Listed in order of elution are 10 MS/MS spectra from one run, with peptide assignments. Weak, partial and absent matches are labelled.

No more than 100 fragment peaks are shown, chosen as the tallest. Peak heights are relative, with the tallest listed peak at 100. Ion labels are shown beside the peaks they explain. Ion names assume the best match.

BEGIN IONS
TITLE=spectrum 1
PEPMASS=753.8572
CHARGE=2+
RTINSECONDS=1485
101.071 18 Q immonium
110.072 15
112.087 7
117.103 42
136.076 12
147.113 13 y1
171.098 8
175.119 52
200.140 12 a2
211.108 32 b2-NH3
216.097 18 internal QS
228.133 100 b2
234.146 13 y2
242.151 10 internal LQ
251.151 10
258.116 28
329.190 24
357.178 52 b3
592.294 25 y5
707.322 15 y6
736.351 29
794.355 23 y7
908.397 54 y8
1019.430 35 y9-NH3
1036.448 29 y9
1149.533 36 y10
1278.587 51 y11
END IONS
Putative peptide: VQELQNSDTEQSK with an M+1 precursor
Reliability: high
Alternatives: none
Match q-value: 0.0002 | From protein: RNA cytosine-C(5)-methyltransferase NSUN2 (NSUN2, Q5ZLV4)

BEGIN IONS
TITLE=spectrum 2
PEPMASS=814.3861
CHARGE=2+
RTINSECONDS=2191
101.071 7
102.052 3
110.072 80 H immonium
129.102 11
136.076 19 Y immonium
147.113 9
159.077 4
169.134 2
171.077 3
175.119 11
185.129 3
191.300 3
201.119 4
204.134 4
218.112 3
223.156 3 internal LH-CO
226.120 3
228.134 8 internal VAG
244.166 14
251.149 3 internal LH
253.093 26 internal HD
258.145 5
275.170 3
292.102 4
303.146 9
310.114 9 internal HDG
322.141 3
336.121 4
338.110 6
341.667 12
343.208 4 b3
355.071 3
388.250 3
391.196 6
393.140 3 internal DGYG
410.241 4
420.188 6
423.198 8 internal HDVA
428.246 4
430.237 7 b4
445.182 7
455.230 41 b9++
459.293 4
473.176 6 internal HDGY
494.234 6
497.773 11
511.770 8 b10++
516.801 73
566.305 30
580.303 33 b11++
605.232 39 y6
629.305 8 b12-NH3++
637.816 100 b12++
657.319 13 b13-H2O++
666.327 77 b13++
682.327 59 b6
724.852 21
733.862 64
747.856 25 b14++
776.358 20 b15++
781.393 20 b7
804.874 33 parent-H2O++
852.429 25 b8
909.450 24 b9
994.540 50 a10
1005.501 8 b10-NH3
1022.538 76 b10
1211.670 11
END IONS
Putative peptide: RVSSHDVAGLHDGYGG with an M+1 precursor
Reliability: high
Alternatives: none
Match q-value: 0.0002 | From protein: Proteasome subunit beta type-5 (PSMB5, P34065)

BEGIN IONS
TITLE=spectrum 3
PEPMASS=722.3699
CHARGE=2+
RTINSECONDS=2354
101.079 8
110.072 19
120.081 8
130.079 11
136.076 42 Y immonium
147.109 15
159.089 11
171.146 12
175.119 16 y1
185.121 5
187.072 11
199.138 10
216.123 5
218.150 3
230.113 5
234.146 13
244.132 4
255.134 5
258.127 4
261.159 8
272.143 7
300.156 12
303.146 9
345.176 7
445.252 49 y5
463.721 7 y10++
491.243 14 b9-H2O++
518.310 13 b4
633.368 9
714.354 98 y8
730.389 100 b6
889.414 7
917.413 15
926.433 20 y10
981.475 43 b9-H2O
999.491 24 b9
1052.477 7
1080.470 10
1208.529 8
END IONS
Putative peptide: VVYRPN(deam)GPDGVGGR
Reliability: medium
Alternatives: none

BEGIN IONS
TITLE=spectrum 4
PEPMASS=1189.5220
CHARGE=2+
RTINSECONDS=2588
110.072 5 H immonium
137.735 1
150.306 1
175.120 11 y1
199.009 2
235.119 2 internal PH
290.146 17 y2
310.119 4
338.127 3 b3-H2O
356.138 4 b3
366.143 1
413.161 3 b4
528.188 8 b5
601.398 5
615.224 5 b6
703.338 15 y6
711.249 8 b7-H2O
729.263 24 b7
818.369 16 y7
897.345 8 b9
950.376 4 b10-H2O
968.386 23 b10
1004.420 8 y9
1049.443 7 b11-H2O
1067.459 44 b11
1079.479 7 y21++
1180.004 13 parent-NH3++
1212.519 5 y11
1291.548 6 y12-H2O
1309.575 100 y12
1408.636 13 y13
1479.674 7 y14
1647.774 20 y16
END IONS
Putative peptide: MSHGDSNPAAVPHAADDIQGDDR with an M+2 precursor
Reliability: high
Alternatives: none
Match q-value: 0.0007 | From protein: Platelet-activating factor acetylhydrolase IB subunit alpha2 (PAFAH1B2, Q5ZMS2)

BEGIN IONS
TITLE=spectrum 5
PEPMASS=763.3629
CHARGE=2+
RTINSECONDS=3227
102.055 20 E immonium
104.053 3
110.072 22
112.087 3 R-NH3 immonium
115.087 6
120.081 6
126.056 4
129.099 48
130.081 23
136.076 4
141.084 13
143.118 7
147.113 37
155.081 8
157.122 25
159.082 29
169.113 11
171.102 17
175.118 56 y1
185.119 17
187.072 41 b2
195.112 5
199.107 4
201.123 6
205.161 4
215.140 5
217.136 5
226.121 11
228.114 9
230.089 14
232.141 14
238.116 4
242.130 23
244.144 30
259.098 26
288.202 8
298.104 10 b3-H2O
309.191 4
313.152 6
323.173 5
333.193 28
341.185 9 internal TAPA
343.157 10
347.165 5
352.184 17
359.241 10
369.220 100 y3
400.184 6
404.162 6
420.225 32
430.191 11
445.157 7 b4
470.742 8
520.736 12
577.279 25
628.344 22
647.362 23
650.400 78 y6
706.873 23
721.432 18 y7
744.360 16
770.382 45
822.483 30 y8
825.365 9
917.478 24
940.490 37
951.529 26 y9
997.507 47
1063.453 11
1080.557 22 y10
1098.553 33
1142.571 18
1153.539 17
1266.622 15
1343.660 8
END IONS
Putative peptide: GEEEEETAPALPPR with an M+1 precursor
Reliability: high
Alternatives: none
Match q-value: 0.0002

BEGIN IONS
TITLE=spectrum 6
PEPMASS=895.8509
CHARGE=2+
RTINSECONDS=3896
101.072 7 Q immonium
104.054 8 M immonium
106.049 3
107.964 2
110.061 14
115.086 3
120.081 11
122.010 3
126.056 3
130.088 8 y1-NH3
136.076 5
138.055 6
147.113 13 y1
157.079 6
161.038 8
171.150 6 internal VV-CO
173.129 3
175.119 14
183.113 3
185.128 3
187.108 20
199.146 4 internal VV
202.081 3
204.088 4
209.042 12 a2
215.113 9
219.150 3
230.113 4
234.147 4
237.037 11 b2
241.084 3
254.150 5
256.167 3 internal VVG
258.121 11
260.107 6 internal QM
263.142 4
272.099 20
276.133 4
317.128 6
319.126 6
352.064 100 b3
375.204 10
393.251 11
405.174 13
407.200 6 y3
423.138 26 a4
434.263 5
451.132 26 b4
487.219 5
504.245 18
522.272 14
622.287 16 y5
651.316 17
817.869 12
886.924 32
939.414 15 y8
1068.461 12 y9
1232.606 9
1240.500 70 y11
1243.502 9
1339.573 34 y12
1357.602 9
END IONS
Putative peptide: SC(mmts)DVVGDESTESQMEK with an M+1 precursor
Reliability: high
Alternatives: none
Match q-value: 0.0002 | From protein: Cation-dependent mannose-6-phosphate receptor (M6PR, A0A8V0ZSC0)

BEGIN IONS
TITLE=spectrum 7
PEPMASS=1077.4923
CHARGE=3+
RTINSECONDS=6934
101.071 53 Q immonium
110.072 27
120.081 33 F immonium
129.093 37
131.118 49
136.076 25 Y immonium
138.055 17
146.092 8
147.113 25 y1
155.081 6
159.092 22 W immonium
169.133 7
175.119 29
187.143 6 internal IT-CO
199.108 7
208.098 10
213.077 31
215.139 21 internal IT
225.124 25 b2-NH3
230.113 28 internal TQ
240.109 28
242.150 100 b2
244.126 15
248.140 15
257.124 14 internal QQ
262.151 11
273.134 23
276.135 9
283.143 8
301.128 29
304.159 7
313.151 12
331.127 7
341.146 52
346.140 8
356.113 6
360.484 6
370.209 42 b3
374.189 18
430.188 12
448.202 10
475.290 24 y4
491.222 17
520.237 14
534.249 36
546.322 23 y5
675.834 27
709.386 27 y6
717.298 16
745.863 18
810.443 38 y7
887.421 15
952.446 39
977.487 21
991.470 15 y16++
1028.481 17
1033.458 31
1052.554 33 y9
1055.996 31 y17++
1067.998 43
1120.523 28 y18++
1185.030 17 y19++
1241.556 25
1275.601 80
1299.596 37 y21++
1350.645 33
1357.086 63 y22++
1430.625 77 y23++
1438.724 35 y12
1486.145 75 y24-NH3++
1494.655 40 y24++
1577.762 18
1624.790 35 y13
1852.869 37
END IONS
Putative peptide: IQQFDDNEEEEDIWEEKEITYATQVK with an M+1 precursor
Reliability: high
Alternatives: none
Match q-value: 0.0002 | From protein: Protein phosphatase 6 regulatory subunit 2 (PPP6R2, A0A8V0XL34)

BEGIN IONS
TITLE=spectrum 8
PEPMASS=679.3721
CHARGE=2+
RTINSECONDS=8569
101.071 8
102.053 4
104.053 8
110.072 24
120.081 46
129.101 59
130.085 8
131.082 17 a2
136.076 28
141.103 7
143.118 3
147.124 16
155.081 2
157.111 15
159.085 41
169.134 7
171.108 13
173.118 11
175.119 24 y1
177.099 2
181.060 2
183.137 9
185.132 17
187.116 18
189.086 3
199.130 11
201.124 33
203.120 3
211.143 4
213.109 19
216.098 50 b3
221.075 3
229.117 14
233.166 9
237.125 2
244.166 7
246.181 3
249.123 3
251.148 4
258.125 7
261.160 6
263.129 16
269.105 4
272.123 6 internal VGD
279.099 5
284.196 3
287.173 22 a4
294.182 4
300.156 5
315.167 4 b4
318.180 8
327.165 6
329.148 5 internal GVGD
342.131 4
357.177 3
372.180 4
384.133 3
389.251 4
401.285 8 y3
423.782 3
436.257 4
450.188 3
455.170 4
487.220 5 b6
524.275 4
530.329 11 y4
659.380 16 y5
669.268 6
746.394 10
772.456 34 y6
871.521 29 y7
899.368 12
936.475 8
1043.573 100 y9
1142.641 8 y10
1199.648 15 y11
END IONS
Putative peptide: SAGVGDVLEEIIR
Reliability: high
Alternatives: none
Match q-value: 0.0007 | From protein: 7-methylguanosine phosphate-specific 5'-nucleotidase (NT5C3B, Q5ZKF6) | Termini: one end was not made by the enzyme

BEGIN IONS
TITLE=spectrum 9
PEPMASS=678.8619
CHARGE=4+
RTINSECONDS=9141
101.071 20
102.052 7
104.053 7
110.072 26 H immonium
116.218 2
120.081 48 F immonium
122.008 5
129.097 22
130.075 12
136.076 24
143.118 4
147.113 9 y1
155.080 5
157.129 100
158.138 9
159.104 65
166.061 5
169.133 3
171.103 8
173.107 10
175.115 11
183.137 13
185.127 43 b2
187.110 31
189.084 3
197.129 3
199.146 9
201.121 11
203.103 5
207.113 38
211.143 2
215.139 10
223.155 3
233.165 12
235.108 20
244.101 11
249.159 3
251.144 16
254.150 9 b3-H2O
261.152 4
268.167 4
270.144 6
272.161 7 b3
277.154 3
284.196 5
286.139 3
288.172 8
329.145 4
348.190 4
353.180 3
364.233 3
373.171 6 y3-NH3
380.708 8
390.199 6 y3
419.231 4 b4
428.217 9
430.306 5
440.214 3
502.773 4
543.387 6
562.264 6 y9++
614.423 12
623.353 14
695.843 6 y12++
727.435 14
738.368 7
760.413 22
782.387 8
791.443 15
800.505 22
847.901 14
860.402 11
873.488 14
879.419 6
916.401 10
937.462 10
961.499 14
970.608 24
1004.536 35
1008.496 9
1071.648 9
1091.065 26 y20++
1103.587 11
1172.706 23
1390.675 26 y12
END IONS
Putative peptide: AISFIGN(deam)GVVIHLPGLFEEAEKNEK
Reliability: medium
Alternatives: none

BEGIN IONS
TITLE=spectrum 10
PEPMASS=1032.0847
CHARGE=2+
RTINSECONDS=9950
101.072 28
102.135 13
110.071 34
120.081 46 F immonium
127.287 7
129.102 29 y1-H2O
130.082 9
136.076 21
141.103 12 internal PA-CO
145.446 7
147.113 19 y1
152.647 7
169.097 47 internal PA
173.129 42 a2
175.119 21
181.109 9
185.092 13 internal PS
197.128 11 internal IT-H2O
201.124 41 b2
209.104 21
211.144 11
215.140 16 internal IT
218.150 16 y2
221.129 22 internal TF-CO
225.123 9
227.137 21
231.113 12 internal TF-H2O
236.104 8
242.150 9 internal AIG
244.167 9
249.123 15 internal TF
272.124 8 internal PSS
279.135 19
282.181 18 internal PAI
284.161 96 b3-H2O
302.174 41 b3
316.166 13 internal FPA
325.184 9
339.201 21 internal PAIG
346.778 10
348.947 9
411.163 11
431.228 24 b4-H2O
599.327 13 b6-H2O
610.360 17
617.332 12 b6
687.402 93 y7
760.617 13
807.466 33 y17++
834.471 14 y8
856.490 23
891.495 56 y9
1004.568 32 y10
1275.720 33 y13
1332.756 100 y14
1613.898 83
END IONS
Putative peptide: SITFPAIGTGILGFPSSVVAK with an M+1 precursor
Reliability: high
Alternatives: none
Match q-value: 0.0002 | From protein: Poly [ADP-ribose] polymerase (A0A8V0ZUP5)

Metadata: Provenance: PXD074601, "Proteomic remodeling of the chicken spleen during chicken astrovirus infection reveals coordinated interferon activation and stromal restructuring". Organism(s): Gallus gallus. The sample: strain: specific-pathogen-free White Leghorn; material: spleen; time: 4 days post-infection. enzyme=trypsin. Spectra from Q Exactive.